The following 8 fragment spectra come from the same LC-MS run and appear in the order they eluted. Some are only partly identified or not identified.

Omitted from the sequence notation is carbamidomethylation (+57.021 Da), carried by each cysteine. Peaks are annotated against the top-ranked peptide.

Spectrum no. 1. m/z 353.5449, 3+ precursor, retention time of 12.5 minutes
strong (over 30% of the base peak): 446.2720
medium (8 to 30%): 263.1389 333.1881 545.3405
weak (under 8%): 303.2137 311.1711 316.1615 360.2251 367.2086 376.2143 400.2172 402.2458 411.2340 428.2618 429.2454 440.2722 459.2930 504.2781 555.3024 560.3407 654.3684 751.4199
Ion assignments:
360.2251 y3+ +NVK
459.2930 y4+ +V
560.3407 y5+ +T
400.2172 b4+
Best match: GKVDVTVNVK, very likely
Chemical formula: C46H83N13O15
Error: -0.3 ppm
Intensity explained: 3%
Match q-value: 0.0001
From protein: Small ribosomal subunit protein uS9 (rpsI, A0A7Y4II51)
Protein positions: 62-71
Precursor neutral mass: 1057.613 Da

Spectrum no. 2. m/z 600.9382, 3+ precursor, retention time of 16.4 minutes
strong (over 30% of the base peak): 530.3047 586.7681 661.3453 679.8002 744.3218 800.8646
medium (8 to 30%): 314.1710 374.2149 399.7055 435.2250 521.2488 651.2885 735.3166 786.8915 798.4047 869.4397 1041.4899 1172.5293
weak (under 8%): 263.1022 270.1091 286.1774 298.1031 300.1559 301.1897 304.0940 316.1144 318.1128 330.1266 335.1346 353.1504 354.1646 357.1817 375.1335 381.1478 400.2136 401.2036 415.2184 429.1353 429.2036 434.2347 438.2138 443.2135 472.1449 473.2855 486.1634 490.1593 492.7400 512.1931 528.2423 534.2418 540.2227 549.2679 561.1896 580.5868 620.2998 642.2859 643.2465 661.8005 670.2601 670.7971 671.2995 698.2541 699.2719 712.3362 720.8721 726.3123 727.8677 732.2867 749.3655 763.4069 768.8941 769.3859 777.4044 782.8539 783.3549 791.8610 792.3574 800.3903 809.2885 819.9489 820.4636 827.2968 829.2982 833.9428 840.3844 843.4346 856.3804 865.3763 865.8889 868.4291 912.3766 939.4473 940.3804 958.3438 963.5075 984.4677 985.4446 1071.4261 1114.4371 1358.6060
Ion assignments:
374.2149 y3+ +QAR
473.2855 y4+ +V
530.3047 y5+ +G
661.3453 y6+ +M
798.4047 y7+ +H
399.7055 y7++
869.4397 y8+ +A
435.2250 y8++
984.4677 y9+ +D
492.7400 y9++
1041.4899 y10+ +G
521.2488 y10++
1172.5293 y11+ +M
586.7681 y11++
651.2885 y12++ +E
1358.6060 y13+ +G
679.8002 y13++
744.3218 y14++ +E
800.8646 y15++ +L
534.2418 y15+++
314.1710 b3+ +AEL
443.2135 b4+ +E
642.2859 y12-H2O++
670.7971 y13-H2O++
735.3166 y14-H2O++
791.8610 y15-H2O++
792.3574 y15-NH3++
856.3804 y16-H2O++
286.1774 a3+
415.2184 a4+
298.1031 int(EGE-H2O)
300.1559 int(LEG)
304.0940 int(MGD)
316.1144 int(EGE)
318.1128 int(GEM)
375.1335 int(GEMG)
671.2995 y13-H2O++ M+1
Best match: AELEGEMGDAHMGVQAR, very likely or AEIEGEMGDAHMGVQAR, long shot
Chemical formula: C72H117N23O27S2
Error: -0.2 ppm
Intensity explained: 77%
Precursor neutral mass: 1799.793 Da
Apparently also in the isolation window: FDVGYADASTR, charge 2, m/z 601.28; its peaks: b2+ 263.1022, y4+ 434.2347, y6+ 620.2998, y8+ 840.3844, y9+ 939.4473

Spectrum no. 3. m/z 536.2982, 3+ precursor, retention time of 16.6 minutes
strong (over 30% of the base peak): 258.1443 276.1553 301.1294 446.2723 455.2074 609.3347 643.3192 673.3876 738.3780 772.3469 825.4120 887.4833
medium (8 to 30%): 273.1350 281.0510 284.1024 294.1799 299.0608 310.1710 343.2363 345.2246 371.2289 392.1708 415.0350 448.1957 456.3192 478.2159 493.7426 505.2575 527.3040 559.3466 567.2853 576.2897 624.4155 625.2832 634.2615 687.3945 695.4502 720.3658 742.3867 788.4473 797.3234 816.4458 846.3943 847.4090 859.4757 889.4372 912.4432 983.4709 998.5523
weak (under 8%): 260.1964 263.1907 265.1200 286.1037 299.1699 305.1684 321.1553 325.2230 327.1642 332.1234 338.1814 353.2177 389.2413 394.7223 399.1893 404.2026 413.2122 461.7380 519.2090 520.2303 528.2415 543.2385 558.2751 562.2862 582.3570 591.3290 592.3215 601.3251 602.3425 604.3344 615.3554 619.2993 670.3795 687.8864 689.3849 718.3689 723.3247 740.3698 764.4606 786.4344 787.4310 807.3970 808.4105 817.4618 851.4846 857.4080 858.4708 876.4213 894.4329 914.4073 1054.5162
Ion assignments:
345.2246 y3+ +VAR
446.2723 y4+ +T
609.3347 y5+ +Y
305.1684 y5++
738.3780 y6+ +E
825.4120 y7+ +S
413.2122 y7++
912.4432 y8+ +S
983.4709 y9+ +A
1054.5162 y10+ +A
576.2897 y11++ +P
343.2363 b3+ +LKT
456.3192 b4+ +I
624.4155 b6+ +PA
695.4502 b7+ +A
998.5523 b10+ +SSE
591.3290 y5-H2O+
720.3658 y6-H2O+
807.3970 y7-H2O+
404.2026 y7-H2O++
894.4329 y8-H2O+
567.2853 y11-H2O++
325.2230 b3-H2O+
764.4606 b8-H2O+
327.1642 int(PAAS)
353.2177 int(IPAA)
543.2385 int(PAASSE)
Best match: LKTIPAASSEYTVAR, near certain
Chemical formula: C71H119N19O23
Error: +0.1 ppm
Intensity explained: 32%
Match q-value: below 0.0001
Precursor neutral mass: 1605.873 Da
Apparently also in the isolation window: YHFFSDEK, charge 2, m/z 536.74; its peaks: y2+ 276.1553, b2+ 301.1294, b3+ 448.1957, y4+ 478.2159, y5+ 625.2832, y6+ 772.3469, b6+ 797.3234

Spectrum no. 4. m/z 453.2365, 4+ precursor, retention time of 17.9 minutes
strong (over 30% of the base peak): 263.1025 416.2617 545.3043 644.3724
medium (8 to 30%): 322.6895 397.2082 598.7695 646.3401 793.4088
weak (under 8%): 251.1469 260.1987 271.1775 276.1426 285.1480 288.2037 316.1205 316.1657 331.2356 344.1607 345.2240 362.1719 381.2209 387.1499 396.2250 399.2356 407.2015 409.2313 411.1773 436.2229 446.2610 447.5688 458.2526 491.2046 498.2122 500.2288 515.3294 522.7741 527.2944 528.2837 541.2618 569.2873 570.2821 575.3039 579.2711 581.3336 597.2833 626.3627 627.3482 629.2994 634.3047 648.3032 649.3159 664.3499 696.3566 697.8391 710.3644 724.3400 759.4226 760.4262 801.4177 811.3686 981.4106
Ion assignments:
345.2240 y3+ +VAR
416.2617 y4+ +A
515.3294 y5+ +V
541.2618 b11++
598.7695 b12++ +D
648.3032 b13++ +V
697.8391 b14++ +V
399.2356 y4-NH3+
Best match: KSPSGGDFPHADVVAVAR, very likely
Chemical formula: C79H124N24O25
Error: -0.0 ppm
Intensity explained: 15%
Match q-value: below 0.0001
From protein: Indole-3-glycerol phosphate synthase (trpC, A0AAE6G519)
Protein positions: 57-74
Precursor neutral mass: 1808.917 Da
Apparently also in the isolation window: IHCSVLAEDAIK, charge 3, m/z 452.57; its peaks: y2+ 260.1987, y3+ 331.2356, b3+ 411.1773, y4+ 446.2610, b4+ 498.2122, y5+ 575.3039, b5+ 597.2833, y6+ 646.3401, b6+ 710.3644, y7+ 759.4226

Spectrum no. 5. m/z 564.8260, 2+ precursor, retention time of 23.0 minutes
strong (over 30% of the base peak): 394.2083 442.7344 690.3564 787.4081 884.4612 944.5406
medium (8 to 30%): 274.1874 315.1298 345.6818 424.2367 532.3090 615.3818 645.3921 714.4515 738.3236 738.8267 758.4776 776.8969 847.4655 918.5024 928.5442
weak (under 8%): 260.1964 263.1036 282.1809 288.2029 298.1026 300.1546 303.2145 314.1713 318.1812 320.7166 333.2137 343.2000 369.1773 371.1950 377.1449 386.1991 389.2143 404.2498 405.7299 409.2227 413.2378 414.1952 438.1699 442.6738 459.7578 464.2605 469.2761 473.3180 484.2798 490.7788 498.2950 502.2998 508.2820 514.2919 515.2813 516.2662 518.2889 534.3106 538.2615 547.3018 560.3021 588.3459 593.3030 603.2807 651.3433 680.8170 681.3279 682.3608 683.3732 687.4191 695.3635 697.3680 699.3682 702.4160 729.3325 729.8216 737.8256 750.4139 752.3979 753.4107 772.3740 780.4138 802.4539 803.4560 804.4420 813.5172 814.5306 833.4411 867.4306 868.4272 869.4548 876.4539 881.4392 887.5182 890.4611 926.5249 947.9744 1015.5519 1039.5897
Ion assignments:
409.2227 y3+ +AYR
538.2615 y4+ +E
651.3433 y5+ +L
750.4139 y6+ +V
847.4655 y7+ +P
424.2367 y7++
918.5024 y8+ +A
459.7578 y8++
1015.5519 y9+ +P
508.2820 y9++
282.1809 b3+ +IPA
702.4160 b7-H2O+
Best match: IPAPVLEAYR, very likely
Chemical formula: C53H85N13O14
Error: +3.1 ppm
Intensity explained: 11%
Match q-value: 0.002
From protein: WD domain, G-beta repeat protein (MXAN_4130, Q1D4W8)
Protein positions: 1123-1132
Precursor neutral mass: 1127.637 Da
Apparently also in the isolation window: VFPPPEAFAR, charge 2, m/z 565.80; its peaks: y4+ 464.2605, y5+ 593.3030, y6+ 690.3564, y7+ 787.4081, y8+ 884.4612

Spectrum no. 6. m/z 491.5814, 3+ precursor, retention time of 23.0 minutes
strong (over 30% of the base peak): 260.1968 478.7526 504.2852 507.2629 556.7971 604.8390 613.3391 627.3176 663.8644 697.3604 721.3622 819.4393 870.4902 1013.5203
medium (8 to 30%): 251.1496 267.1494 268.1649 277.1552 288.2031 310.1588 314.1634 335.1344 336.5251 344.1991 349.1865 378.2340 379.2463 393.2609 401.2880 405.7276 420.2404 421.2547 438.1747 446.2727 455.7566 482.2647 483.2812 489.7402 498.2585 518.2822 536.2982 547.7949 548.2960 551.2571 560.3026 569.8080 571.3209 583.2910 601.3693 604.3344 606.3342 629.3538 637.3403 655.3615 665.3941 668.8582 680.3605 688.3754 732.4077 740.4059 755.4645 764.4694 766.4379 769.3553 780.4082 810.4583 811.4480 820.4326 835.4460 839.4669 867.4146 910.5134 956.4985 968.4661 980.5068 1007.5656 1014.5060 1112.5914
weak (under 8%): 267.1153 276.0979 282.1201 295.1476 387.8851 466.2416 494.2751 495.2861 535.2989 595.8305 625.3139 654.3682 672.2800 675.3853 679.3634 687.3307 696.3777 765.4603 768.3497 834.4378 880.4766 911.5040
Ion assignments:
627.3176 y5+
314.1634 y5++
740.4059 y6+ +I
839.4669 y7+ +V
420.2404 y7++
910.5134 y8+ +A
455.7566 y8++
1007.5656 y9+ +P
504.2852 y9++
569.8080 y10++ +M
335.1344 b3+ +NGY
495.2861 y9-H2O++
583.2910 b11-H2O++
Best match: NGYMPAVIHSIDR, near certain
Chemical formula: C64H101N19O19S
Error: -1.2 ppm
Intensity explained: 16%
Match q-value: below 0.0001
From protein: Cell filamentation protein Fic (BHS09_14400, A0A4Y6D5P7)
Protein positions: 223-235
Precursor neutral mass: 1471.722 Da
Apparently also in the isolation window: FTLVGHSMGGQLVK, charge 3, m/z 491.93; its peaks: y6+ 601.3693, y7+ 732.4077, y8+ 819.4393, y9+ 956.4985, y10+ 1013.5203, y11+ 1112.5914

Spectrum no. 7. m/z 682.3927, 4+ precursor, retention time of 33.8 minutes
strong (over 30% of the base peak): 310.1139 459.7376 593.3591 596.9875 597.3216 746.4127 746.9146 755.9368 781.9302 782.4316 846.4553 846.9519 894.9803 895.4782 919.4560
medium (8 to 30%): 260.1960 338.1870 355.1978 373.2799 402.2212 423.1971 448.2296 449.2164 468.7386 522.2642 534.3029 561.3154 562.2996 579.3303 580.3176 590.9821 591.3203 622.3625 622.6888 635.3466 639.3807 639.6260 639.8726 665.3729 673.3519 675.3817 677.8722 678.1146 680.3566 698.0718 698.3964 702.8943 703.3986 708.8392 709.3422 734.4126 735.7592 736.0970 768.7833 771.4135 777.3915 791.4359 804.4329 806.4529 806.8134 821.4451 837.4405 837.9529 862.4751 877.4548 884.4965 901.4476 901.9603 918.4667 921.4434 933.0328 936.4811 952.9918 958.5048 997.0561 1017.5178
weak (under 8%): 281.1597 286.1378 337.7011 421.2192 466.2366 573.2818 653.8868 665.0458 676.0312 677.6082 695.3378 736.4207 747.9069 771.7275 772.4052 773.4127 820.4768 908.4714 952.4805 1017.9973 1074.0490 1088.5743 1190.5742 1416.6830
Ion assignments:
593.3591 y10++
755.9368 y13++ +PLD
884.4965 y15++ +EK
933.0328 y16++ +P
622.3625 y16+++
997.0561 y18++ +GA
665.0458 y18+++
698.0718 y19+++ +V
735.7592 y20+++ +L
768.7833 y21+++ +V
310.1139 b3+ +DGH
423.1971 b4+ +L
522.2642 b5+ +V
635.3466 b6+ +L
734.4126 b7+ +V
791.4359 b8+ +G
862.4751 b9+ +A
1088.5743 b11+ +PE
771.4135 b15++
698.3964 y12-H2O++
355.1978 int(PEK)
680.3566 int(PEKPLD)
736.0970 y20+++ M+1
Best match: DGHLVLVGAPEKPLDVRPFSLIPTR, very likely
Chemical formula: C125H204N34O34
Error: +5.0 ppm
Intensity explained: 24%
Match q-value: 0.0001
Precursor neutral mass: 2725.542 Da
Apparently also in the isolation window: QLSHILEDPEASSNDRFVALELLK, charge 4, m/z 681.86; its peaks: y2+ 260.1960, y3+ 373.2799, b4+ 466.2366, b7+ 821.4451, b8+ 936.4811

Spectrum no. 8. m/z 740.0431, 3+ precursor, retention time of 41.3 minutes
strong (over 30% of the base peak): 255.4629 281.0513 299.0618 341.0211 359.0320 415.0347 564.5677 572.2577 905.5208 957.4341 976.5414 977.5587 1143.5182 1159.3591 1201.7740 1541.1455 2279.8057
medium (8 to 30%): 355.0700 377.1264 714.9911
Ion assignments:
905.5208 y8+
976.5414 y9+ +A
957.4341 b9+
1143.5182 b10+ +W
572.2577 b10++
Best match: SMAAHLMSQWVADQGFLVVK, toss-up
Precursor neutral mass: 2217.107 Da

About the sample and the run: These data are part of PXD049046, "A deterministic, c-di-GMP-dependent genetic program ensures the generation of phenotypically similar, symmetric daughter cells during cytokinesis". Origin (species): Myxococcus xanthus. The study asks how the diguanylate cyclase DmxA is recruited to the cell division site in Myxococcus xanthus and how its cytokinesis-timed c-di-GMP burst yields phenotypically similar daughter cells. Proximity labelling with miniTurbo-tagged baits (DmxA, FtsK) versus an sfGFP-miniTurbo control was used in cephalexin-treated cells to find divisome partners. Sample conditions: material: cells; treatment: biotin 100 µM and cephalexin 35 µg/ml; time: 4 h; medium: 1% CTT liquid medium; extract: streptavidin enrichment of biotinylated proteins, on-bead tryptic digest. Peptides were generated by digestion with trypsin. The peptide ions were fragmented by HCD; the mass spectrometer was Orbitrap Exploris 480.